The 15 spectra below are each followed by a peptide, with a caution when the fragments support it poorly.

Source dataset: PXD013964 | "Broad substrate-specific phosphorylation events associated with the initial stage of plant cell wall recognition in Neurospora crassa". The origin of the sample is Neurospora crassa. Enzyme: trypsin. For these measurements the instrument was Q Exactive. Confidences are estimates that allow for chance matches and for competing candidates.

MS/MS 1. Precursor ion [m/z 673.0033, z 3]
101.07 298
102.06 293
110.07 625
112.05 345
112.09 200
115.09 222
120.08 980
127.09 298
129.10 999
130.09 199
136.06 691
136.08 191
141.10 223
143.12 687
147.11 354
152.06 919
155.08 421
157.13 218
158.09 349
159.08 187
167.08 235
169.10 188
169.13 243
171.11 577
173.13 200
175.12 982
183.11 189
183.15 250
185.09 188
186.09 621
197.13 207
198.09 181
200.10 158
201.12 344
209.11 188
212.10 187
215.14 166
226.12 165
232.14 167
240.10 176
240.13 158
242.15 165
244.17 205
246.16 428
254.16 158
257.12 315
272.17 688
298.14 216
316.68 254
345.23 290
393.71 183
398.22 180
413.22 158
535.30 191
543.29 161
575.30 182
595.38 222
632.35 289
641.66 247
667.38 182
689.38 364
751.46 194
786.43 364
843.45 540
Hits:
- GLAS(ph)PRTPGSAVGPGPGGFVR (confidence 45%)
- GLASPRT(ph)PGSAVGPGPGGFVR (confidence 35%)
- GLASPRTPGS(ph)AVGPGPGGFVR (confidence 10%)
Too few site-determining ions to place the modification firmly.
Annotation (best match): 112.09 -> immonium R-NH3, 120.08 -> immonium F, 143.12 -> a2+, 158.09 -> y1-NH3+, 171.11 -> b2+, 175.12 -> y1+, 212.10 -> internal-GPG, 242.15 -> b3+, 316.68 -> y6++, 393.71 -> y8++, 535.30 -> y5+, 632.35 -> y6+, 689.38 -> y7+, 786.43 -> y8+, 843.45 -> y9+

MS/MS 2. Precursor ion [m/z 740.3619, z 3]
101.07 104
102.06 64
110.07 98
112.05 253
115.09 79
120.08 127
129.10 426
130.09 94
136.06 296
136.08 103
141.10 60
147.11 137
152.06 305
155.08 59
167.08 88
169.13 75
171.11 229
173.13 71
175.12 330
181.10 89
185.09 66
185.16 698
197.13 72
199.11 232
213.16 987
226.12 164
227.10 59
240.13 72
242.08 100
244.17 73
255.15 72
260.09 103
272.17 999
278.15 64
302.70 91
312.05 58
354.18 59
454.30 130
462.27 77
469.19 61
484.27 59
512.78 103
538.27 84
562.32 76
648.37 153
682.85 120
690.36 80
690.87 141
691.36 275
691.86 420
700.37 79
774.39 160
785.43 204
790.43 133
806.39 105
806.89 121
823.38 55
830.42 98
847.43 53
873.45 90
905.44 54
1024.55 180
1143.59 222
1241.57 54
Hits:
- VLVPTPM(ox)SHPQQPSGPPT(ph)PR (confidence 50%)
- VLVPTPM(ox)SHPQQPS(ph)GPPTPR (confidence 40%)
Too few site-determining ions to place the modification firmly.
Annotation (best match): 101.07 -> immonium Q, 110.07 -> immonium H, 175.12 -> y1+, 185.16 -> a2+, 213.16 -> b2+, 255.15 -> y2-NH3+, 272.17 -> y2+, 354.18 -> internal-PQQ, 469.19 -> internal-PM(ox)SH, 790.43 -> y8-H3PO4+, 806.39 -> y15-H3PO4++, 806.89 -> y15-H3PO4++ isotope, 905.44 -> y17-H3PO4++, 1143.59 -> y11-H3PO4+, 1241.57 -> y11+

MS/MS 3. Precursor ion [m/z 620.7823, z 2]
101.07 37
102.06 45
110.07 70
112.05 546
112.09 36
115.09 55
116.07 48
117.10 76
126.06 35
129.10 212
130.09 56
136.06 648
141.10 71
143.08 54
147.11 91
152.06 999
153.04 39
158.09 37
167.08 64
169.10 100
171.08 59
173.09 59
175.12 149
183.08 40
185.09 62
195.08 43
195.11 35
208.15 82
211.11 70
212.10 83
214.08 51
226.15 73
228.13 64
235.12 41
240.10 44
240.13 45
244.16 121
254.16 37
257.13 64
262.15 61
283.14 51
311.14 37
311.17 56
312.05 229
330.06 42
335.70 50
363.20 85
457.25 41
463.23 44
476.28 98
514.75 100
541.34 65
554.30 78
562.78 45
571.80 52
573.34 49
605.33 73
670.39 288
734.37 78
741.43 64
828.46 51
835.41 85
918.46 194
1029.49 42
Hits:
- SGS(ph)TSAPPLTSR (confidence 50%)
- SGST(ph)SAPPLTSR (confidence 30%)
- S(ph)GSTSAPPLTSR (confidence 10%)
- SGSTS(ph)APPLTSR (confidence 5%)
Too few site-determining ions to place the modification firmly.
Annotation (best match): 112.09 -> immonium R-NH3, 158.09 -> y1-NH3+, 175.12 -> y1+, 214.08 -> b3-H3PO4+, 262.15 -> y2+, 335.70 -> y6++, 363.20 -> y3+, 476.28 -> y4+, 571.80 -> precursor-H3PO4++, 573.34 -> y5+, 670.39 -> y6+, 741.43 -> y7+, 828.46 -> y8+

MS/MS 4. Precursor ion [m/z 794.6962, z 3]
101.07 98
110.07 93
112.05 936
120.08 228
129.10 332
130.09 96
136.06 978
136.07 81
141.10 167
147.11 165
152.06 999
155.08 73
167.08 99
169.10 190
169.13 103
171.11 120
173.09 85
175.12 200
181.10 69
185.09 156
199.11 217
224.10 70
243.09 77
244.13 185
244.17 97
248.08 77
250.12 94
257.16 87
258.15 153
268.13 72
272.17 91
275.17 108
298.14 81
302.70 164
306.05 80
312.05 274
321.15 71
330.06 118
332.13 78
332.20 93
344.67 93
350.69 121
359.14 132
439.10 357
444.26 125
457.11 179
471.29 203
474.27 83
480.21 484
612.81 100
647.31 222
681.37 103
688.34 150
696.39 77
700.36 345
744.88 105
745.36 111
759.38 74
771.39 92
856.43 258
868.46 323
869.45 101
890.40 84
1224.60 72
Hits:
- KAETPS(ph)PVST(ph)PASTPAPEAAAGGK (confidence 30%)
- KAET(ph)PSPVST(ph)PASTPAPEAAAGGK (confidence 15%)
- KAETPS(ph)PVS(ph)TPASTPAPEAAAGGK (confidence 15%)
- KAET(ph)PSPVS(ph)TPASTPAPEAAAGGK (confidence 10%)
Too few site-determining ions to place the modification firmly.
Annotation (best match): 129.10 -> y1-H2O+, 130.09 -> y1-NH3+, 147.11 -> y1+, 244.13 -> y3-NH3+, 332.20 -> y4+, 350.69 -> y8++, 474.27 -> y6+, 480.21 -> b9-H2O++, 612.81 -> y14++, 700.36 -> y8+, 771.39 -> y9+, 868.46 -> y10+, 890.40 -> b8+

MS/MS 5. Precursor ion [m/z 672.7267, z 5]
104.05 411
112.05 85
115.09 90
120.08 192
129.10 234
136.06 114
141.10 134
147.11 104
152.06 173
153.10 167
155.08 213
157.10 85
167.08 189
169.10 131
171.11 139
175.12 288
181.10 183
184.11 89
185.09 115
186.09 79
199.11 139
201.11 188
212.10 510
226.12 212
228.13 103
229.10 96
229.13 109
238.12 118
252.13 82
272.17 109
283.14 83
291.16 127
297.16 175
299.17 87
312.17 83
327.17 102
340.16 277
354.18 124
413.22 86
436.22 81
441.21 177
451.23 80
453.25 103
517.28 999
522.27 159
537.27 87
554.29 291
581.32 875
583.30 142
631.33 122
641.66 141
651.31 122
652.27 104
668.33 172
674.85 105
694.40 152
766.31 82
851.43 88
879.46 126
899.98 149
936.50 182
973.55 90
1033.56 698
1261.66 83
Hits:
- S(ph)GSLNINPNPAGPGAAPTMIASPMPGGQLPATHR (confidence 45%)
- SGS(ph)LNINPNPAGPGAAPTMIASPMPGGQLPATHR (confidence 45%)
Too few site-determining ions to place the modification firmly.
Annotation (best match): 104.05 -> immonium M, 141.10 -> internal-PA-CO, 155.08 -> internal-GP, 157.10 -> internal-SP-CO, 167.08 -> internal-SP-H2O, 169.10 -> internal-PA, 171.11 -> internal-PT-CO, 175.12 -> y1+, 181.10 -> internal-PT-H2O, 184.11 -> internal-NP-CO, 185.09 -> internal-SP, 186.09 -> internal-GQ, 199.11 -> internal-PT, 201.11 -> internal-PM-CO, 212.10 -> internal-NP, 226.12 -> internal-PAG, 228.13 -> internal-LN, 229.10 -> internal-PM, 283.14 -> internal-NPA, 291.16 -> y5++, 297.16 -> internal-PGAA, 299.17 -> internal-GQL, 312.17 -> y2+, 327.17 -> b4-H3PO4+, 340.16 -> internal-NPAG, 413.22 -> y3+, 441.21 -> b5-H3PO4+, 453.25 -> internal-PGGQL, 517.28 -> y10++, 554.29 -> b6-H3PO4+, 581.32 -> y5+, 631.33 -> y12++, 652.27 -> b6+, 668.33 -> b7-H3PO4+, 674.85 -> y13++, 694.40 -> y6+, 766.31 -> b7+, 936.50 -> y9+, 1033.56 -> y10+, 1261.66 -> y12+

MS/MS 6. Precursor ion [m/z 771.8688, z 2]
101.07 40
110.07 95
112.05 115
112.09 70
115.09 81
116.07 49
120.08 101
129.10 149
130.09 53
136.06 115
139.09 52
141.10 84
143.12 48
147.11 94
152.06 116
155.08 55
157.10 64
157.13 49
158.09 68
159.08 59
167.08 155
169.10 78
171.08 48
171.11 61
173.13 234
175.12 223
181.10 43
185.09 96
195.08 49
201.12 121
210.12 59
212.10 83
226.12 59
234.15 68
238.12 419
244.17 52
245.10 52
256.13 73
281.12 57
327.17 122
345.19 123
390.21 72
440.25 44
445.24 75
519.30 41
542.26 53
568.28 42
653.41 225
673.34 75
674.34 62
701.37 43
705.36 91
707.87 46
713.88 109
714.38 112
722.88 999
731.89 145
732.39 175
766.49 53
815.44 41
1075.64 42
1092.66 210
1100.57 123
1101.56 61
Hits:
- STRPGS(ph)VSLSTAGSR (confidence 55%)
- STRPGSVS(ph)LSTAGSR (confidence 20%)
- STRPGSVSLS(ph)TAGSR (confidence 10%)
- STRPGSVSLST(ph)AGSR (confidence 5%)
Too few site-determining ions to place the modification firmly.
Annotation (best match): 112.09 -> immonium R-NH3, 158.09 -> y1-NH3+, 171.08 -> b2-H2O+, 175.12 -> y1+, 345.19 -> b3+, 390.21 -> y4+, 568.28 -> b6-H3PO4+, 674.34 -> y7-NH3+, 722.88 -> precursor-H3PO4++, 1100.57 -> y12-H3PO4+

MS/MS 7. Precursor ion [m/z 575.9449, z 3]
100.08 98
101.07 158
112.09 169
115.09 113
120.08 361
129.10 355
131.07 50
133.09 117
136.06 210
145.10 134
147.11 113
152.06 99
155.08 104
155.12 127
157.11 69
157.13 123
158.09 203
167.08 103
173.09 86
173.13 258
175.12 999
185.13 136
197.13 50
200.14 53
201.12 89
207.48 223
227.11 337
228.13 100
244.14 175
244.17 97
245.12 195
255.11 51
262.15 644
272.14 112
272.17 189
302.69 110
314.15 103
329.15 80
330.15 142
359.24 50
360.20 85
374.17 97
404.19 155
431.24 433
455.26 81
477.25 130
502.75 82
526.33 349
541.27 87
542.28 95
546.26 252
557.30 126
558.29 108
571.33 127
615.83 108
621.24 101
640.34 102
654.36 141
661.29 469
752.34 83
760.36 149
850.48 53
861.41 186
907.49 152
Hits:
- KAS(ph)AGGSLLTVDDAANR (confidence 75%)
- KASAGGS(ph)LLTVDDAANR (confidence 20%)
Too few site-determining ions to place the modification firmly.
Annotation (best match): 112.09 -> immonium R-NH3, 157.11 -> y1-H2O+, 158.09 -> y1-NH3+, 175.12 -> y1+, 200.14 -> b2+, 272.14 -> y2-NH3+, 360.20 -> y3+, 431.24 -> y4+, 541.27 -> b7-H3PO4+, 546.26 -> y5+, 621.24 -> b7-H2O+, 654.36 -> b8-H3PO4+, 661.29 -> y6+, 752.34 -> b8+, 760.36 -> y7+, 861.41 -> y8+

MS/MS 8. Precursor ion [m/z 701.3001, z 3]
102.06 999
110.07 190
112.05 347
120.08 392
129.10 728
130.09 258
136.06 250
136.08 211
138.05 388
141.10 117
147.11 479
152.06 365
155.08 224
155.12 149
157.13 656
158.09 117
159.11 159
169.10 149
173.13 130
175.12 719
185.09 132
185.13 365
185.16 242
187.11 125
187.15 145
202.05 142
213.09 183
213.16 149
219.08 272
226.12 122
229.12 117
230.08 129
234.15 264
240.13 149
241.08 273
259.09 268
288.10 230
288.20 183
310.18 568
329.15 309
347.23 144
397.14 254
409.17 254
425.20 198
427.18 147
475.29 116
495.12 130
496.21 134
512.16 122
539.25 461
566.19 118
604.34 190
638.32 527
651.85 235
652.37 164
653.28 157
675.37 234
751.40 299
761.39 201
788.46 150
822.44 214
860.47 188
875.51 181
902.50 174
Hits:
- AIDPDS(ph)DVEEEALVNDYK (confidence 90%)
Annotation: 102.06 -> immonium E, 129.10 -> y1-H2O+, 130.09 -> y1-NH3+, 136.08 -> immonium Y, 147.11 -> y1+, 157.13 -> a2+, 185.13 -> b2+, 310.18 -> y2+, 329.15 -> internal-VND, 425.20 -> y3+, 495.12 -> internal-DPDS(ph), 539.25 -> y4+, 638.32 -> y5+, 751.40 -> y6+, 822.44 -> y7+

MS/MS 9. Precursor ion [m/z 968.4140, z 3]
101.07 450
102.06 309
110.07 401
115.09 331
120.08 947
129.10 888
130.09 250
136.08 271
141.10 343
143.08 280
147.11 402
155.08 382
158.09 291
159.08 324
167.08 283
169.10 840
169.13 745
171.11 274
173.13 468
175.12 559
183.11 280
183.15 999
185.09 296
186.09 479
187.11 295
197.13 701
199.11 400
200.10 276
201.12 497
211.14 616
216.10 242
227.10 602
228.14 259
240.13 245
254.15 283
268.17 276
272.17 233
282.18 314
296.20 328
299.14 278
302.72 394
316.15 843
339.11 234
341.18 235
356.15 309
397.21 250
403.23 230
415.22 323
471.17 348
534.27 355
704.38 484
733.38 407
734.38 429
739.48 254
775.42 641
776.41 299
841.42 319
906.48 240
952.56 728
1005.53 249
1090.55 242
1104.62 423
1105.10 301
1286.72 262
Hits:
- AAEM(ox)KDEEEIS(ph)EPEEDSIAGIMNAAK (confidence 85%)
Annotation: 102.06 -> immonium E, 115.09 -> a2+, 129.10 -> y1-H2O+, 130.09 -> y1-NH3+, 143.08 -> b2+, 147.11 -> y1+, 201.12 -> y2-NH3+, 403.23 -> y4+, 534.27 -> y5+, 704.38 -> y7+, 775.42 -> y8+, 1090.55 -> y11+

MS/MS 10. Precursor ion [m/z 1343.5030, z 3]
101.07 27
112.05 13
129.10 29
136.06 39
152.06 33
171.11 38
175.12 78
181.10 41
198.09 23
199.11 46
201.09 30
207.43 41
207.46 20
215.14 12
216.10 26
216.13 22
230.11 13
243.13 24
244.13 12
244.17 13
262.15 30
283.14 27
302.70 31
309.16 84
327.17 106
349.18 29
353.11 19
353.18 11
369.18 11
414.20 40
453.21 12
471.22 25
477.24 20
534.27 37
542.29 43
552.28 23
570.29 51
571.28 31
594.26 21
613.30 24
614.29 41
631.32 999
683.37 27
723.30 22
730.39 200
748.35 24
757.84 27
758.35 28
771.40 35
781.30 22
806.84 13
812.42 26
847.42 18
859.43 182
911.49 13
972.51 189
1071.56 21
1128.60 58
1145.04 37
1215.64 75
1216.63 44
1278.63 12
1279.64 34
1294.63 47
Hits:
- ELQS(ph)GDEMDDDDES(ph)DDETDGEPTQSGVIEVPGGASSR (confidence 45%)
- ELQS(ph)GDEMDDDDESDDET(ph)DGEPTQSGVIEVPGGASSR (confidence 30%)
- ELQSGDEMDDDDES(ph)DDET(ph)DGEPTQSGVIEVPGGASSR (confidence 5%)
Too few site-determining ions to place the modification firmly.
Annotation (best match): 101.07 -> immonium Q, 171.11 -> internal-PT-CO, 175.12 -> y1+, 181.10 -> internal-PT-H2O, 198.09 -> internal-QS-H2O, 199.11 -> internal-PT, 215.14 -> a2+, 216.10 -> internal-QS, 230.11 -> internal-TQ, 243.13 -> b2+, 244.13 -> internal-SGV, 262.15 -> y2+, 283.14 -> internal-PGGA, 309.16 -> internal-PTQ-H2O, 327.17 -> internal-PTQ, 349.18 -> y3+, 353.18 -> b3-H2O+, 414.20 -> internal-PTQS, 471.22 -> internal-PTQSG, 477.24 -> y5+, 534.27 -> y6+, 570.29 -> internal-PTQSGV, 613.30 -> y7-H2O+, 614.29 -> y7-NH3+, 631.32 -> y7+, 730.39 -> y8+, 771.40 -> y16++, 859.43 -> y9+, 972.51 -> y10+, 1128.60 -> y12+, 1215.64 -> y13+

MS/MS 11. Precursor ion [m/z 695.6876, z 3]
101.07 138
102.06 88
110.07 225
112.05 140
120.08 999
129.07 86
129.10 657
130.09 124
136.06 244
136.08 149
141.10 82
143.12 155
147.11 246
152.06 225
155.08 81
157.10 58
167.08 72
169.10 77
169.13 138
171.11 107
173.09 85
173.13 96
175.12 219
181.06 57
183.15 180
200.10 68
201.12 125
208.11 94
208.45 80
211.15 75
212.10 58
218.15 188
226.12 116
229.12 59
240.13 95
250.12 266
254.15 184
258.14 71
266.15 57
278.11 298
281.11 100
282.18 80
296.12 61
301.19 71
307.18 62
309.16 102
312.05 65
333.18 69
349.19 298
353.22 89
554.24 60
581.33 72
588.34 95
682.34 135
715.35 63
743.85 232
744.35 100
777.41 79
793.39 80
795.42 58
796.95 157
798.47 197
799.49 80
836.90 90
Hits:
- (ac)-SS(ph)PVPPNMNKLPIAALDAK (confidence 80%)
- (ac)-S(ph)SPVPPNMNKLPIAALDAK (confidence 10%)
Too few site-determining ions to place the modification firmly.
Annotation (best match): 102.06 -> a1+, 129.10 -> y1-H2O+, 130.09 -> y1-NH3+, 147.11 -> y1+, 201.12 -> y2-NH3+, 218.15 -> y2+, 296.12 -> b3-H3PO4+, 333.18 -> y3+, 588.34 -> y6+, 796.95 -> y15++, 798.47 -> y8+

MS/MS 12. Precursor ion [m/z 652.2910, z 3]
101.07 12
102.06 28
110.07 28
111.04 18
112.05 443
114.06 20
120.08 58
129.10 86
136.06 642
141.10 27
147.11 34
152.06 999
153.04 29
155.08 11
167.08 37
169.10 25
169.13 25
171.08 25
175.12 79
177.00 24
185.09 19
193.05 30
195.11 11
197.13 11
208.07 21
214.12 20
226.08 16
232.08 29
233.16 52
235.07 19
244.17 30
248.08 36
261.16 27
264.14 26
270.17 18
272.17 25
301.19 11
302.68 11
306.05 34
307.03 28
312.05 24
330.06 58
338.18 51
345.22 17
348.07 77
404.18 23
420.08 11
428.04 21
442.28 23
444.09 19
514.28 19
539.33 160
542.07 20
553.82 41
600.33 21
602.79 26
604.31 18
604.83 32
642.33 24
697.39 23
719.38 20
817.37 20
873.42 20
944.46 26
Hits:
- (ac)-ADNTES(ph)PPPVGNDPPVAR (confidence 55%)
Annotation: 102.06 -> immonium E, 114.06 -> b1+, 175.12 -> y1+, 270.17 -> y5++, 442.28 -> y4+, 539.33 -> y5+

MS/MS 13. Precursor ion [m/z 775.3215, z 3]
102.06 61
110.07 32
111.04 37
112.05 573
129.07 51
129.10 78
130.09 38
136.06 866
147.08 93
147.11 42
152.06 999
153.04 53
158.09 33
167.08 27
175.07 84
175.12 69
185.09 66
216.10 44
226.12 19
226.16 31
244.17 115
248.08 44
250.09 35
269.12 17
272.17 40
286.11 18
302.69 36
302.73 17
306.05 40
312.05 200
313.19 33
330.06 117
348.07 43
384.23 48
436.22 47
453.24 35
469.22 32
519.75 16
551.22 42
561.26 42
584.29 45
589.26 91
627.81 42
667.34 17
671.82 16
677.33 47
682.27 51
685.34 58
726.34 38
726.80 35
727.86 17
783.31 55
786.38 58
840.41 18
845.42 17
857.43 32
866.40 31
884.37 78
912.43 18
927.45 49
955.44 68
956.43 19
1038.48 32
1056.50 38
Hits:
- SSEERPPTATTNATTMS(ph)AS(ph)PK (confidence 98%)
Annotation: 102.06 -> immonium E, 129.10 -> y1-H2O+, 130.09 -> y1-NH3+, 147.08 -> a2+, 147.11 -> y1+, 175.07 -> b2+, 226.16 -> y2-H2O+, 244.17 -> y2+, 286.11 -> b3-H2O+, 313.19 -> y3-H3PO4+, 384.23 -> y4-H3PO4+, 469.22 -> b9-H2O++, 519.75 -> b10-H2O++, 551.22 -> y5-H3PO4+, 561.26 -> a5+, 589.26 -> b5+, 671.82 -> b13++, 682.27 -> y6-H3PO4+, 783.31 -> y7-H3PO4+, 866.40 -> b8-H2O+, 884.37 -> y8-H3PO4+, 927.45 -> a9+, 955.44 -> b9+, 1038.48 -> b10-H2O+, 1056.50 -> b10+

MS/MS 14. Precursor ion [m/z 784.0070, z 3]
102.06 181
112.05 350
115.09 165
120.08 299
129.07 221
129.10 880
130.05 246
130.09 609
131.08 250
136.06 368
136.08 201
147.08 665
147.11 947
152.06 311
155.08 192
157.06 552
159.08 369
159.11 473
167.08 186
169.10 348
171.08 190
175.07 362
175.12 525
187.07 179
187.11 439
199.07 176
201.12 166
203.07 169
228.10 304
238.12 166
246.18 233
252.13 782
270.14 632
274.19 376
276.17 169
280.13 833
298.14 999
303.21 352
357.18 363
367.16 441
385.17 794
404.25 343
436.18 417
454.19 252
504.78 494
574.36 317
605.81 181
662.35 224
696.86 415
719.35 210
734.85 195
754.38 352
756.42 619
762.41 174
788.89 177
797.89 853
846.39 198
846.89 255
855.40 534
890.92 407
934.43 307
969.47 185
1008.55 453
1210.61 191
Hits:
- (pyro)-QSVSSADSDS(ph)LSDYRDGLTGVK (confidence 98%)
Annotation: 129.10 -> y1-H2O+, 130.09 -> y1-NH3+, 131.08 -> internal-SA-CO, 136.08 -> immonium Y, 147.08 -> internal-SS-CO, 147.11 -> y1+, 157.06 -> internal-SS-H2O, 159.08 -> internal-SA, 159.11 -> internal-SV-CO, 169.10 -> internal-SV-H2O, 171.08 -> a2+, 175.07 -> internal-SS, 187.07 -> internal-AD, 187.11 -> internal-SV, 199.07 -> b2+, 201.12 -> internal-LS, 203.07 -> internal-DS, 246.18 -> y2+, 270.14 -> a3+, 280.13 -> b3-H2O+, 298.14 -> b3+, 303.21 -> y3+, 357.18 -> a4+, 367.16 -> b4-H2O+, 385.17 -> b4+, 404.25 -> y4+, 454.19 -> b5-H2O+, 504.78 -> y9++, 574.36 -> y6+, 605.81 -> y11++, 662.35 -> y12++, 696.86 -> y13-H3PO4++, 754.38 -> y14-H3PO4++, 797.89 -> y15-H3PO4++, 846.89 -> y15++, 855.40 -> y16-H3PO4++, 890.92 -> y17-H3PO4++, 934.43 -> y18-H3PO4++, 1008.55 -> y9+, 1210.61 -> y11+

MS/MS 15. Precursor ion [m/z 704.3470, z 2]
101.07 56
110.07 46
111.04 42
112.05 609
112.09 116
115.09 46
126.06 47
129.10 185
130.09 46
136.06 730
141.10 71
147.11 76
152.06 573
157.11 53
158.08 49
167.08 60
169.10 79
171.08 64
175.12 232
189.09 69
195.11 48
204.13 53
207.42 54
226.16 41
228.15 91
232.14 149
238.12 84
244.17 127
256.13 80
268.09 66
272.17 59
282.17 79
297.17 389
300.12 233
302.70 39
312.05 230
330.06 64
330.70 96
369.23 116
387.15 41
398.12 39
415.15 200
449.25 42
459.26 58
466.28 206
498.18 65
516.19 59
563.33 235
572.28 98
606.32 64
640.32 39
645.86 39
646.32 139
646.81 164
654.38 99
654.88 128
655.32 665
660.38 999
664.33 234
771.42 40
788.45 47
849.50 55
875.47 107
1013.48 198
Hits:
- RES(ph)AHALPPPPR (confidence 90%)
Annotation: 110.07 -> immonium H, 112.09 -> immonium R-NH3, 157.11 -> y1-H2O+, 175.12 -> y1+, 272.17 -> y2+, 369.23 -> y3+, 449.25 -> y4-NH3+, 466.28 -> y4+, 563.33 -> y5+